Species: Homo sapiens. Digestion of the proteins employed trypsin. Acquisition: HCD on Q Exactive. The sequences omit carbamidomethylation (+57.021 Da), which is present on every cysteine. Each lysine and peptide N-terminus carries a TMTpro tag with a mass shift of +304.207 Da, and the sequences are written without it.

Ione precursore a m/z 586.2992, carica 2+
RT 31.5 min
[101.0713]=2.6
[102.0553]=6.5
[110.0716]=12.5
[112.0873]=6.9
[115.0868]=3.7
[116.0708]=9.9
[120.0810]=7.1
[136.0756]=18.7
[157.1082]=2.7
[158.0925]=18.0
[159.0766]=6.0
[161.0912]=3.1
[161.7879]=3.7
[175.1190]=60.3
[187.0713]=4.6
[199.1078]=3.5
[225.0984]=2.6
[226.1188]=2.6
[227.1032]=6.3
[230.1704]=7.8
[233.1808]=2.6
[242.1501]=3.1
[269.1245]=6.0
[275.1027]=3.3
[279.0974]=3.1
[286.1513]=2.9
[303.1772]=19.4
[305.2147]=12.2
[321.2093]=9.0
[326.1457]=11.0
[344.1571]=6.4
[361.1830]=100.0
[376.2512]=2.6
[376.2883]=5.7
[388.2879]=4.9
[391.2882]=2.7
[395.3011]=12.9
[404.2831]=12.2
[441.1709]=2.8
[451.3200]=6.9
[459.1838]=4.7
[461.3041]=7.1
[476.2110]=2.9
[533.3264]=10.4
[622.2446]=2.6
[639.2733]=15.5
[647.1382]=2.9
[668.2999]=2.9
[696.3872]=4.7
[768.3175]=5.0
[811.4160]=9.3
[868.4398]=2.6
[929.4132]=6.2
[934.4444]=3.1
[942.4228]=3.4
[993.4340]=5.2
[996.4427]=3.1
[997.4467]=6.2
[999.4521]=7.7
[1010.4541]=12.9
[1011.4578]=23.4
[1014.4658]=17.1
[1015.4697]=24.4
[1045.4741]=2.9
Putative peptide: VEYDGER, 99%
Calculated monoisotopic mass: 1170.5842 Da | Matched intensity: 54% | Backbone bonds with an ion: 6 of 6 | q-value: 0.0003 | Protein match: Serine/threonine-protein kinase PLK1 (PLK1, P53350) | Residues: 201-207 | Protein's organism: Homo sapiens | Precursor neutral mass: 1170.584 Da | Residues whose order the peaks leave open: none
Peaks accounted for: 175.1190 -> y1; 361.1830 -> y3; 476.2110 -> y4; 639.2733 -> y5; 768.3175 -> y6; 404.2831 -> b1; 533.3264 -> b2; 696.3872 -> b3; 811.4160 -> b4; 868.4398 -> b5; 157.1082 -> y1-H2O; 158.0925 -> y1-NH3; 286.1513 -> y2-H2O; 344.1571 -> y3-NH3; 459.1838 -> y4-NH3; 622.2446 -> y5-NH3; 376.2883 -> a1; 159.0766 -> int. GE-CO; 187.0713 -> int. GE; 279.0974 -> int. YD; 102.0553 -> imm E; 112.0873 -> imm R-NH3; 136.0756 -> imm Y; 305.2147 -> whole tag